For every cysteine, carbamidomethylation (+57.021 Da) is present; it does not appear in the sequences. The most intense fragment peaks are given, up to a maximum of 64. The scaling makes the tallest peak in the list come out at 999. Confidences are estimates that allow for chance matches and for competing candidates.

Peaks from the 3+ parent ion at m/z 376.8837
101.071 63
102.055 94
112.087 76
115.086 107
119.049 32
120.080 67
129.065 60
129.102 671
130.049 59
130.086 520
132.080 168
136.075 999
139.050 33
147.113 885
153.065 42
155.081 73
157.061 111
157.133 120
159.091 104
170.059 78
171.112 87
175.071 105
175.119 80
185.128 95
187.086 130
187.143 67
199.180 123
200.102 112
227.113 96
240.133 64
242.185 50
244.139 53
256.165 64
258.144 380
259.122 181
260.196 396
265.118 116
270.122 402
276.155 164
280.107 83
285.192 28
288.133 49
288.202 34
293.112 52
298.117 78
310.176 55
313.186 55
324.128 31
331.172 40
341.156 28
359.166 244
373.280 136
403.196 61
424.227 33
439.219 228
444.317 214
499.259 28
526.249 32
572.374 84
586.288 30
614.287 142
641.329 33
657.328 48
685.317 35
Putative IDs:
- DSRPTGAALLK 0.99
PTMs: none | Formula: C48H85N15O16 | Calculated mass: 1127.6299 Da | Precursor error: -0.5 ppm | Bond coverage: 7 of 10 | Protein: Alpha-D-phosphohexomutase alpha/beta/alpha domain-containing protein (HMPREF9195_00290, A0AA87TH41) | Order taken from the database: D1-R3, P4-T5
Peak assignments:
  112.087 imm(R-17)
  129.102 y1-18
  130.086 y1-17
  147.113 y1
  175.071 a2
  187.143 y3^2+
  200.102 internal GAA
  242.185 y2-18
  256.165 internal AAL
  260.196 y2
  313.186 internal GAAL
  331.172 a3
  341.156 b3-18
  359.166 b3
  373.280 y3
  444.317 y4
  572.374 y6
  586.288 a6
  614.287 b6
  657.328 a7
  685.317 b7

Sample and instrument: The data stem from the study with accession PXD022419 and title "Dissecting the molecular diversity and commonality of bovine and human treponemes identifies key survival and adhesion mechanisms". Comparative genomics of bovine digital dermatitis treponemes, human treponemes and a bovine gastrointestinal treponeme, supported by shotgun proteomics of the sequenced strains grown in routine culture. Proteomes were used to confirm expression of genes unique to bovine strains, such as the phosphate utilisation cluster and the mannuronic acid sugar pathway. Sample conditions: material: cell pellet. Peptides were generated by digestion with trypsin. The instrument was Q Exactive.